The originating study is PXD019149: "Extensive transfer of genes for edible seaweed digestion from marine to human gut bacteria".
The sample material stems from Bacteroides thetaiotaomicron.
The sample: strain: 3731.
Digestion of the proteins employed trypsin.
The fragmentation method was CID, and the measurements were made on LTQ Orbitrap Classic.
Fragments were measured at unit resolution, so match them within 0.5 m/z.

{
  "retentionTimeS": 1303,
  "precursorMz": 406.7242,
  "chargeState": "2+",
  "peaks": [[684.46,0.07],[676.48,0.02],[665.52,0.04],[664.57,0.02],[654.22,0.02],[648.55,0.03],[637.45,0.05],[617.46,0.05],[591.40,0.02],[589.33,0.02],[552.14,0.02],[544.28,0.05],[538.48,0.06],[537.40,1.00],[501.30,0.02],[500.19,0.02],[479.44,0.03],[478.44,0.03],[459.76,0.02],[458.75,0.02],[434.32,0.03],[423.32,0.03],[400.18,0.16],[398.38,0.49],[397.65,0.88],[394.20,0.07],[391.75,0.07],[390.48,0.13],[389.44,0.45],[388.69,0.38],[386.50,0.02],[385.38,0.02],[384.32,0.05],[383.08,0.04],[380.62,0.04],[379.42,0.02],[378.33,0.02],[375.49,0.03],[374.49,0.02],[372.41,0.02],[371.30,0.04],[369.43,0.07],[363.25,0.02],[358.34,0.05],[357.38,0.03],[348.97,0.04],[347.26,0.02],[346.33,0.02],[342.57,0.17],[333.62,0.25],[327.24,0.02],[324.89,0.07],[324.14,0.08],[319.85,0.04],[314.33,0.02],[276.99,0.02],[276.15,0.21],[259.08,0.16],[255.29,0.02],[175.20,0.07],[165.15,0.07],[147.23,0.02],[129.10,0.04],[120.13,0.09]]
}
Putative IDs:
#1 GAFFSRK | good, 90%
Elemental formula: C38H57N11O9
Precursor error: -0.3 ppm
Intensity explained: 47%
Backbone bonds with an ion: 4 of 6
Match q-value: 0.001
Assignments: 147.23 y1+ | 537.40 y4+ | 684.46 y5+ | 342.57 y5++ | 276.15 b3+ | 423.32 b4+ | 259.08 b3-NH3+ | 333.62 b6++ or y5-H2O++ | 397.65 precursor-H2O++ | 120.13 immonium F | 538.48 y4+ isotope